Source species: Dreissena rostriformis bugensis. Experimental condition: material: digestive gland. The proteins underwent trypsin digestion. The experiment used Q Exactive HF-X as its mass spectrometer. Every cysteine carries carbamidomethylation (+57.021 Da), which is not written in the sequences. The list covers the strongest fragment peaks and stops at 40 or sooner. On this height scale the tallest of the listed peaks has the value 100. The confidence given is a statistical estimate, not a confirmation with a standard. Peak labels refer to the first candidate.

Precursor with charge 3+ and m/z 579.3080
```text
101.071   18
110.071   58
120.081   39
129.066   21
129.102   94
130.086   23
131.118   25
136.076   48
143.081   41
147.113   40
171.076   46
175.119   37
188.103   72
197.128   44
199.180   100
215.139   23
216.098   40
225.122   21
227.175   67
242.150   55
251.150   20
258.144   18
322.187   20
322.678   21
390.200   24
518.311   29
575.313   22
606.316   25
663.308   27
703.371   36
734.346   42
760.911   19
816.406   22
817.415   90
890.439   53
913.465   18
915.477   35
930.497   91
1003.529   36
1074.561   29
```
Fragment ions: 147.113 (y1), 390.200 (y3), 663.308 (y5), 734.346 (y6), 890.439 (y8), 1003.529 (y9), 1074.561 (y10), 606.316 (y11^2+), 760.911 (y14^2+), 216.098 (b2), 129.102 (y1-H2O), 130.086 (y1-NH3), 258.144 (y2-H2O), 816.406 (y7-NH3), 703.371 (y13-H2O^2+), 322.678 (b6-H2O^2+), 188.103 (a2), 242.150 (int AIG), 322.187 (int IHA), 518.311 (int PVIHA), 110.071 (imm. H)
Proposed peptide: NTPVIHAIGVACLNEK, 99%
Mods: only the fixed ones
Precursor mass error: -3.8 ppm
Share of listed intensity explained: 49%
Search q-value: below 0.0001
Source protein: Cytochrome P450 (DPMN_060059, A0A9D4C515)
Location: 361-376
Measured neutral mass: 1734.902 Da
Order not shown by the fragments: N1-T2, P3-I5, G9-V10, C12-L13, N14-E15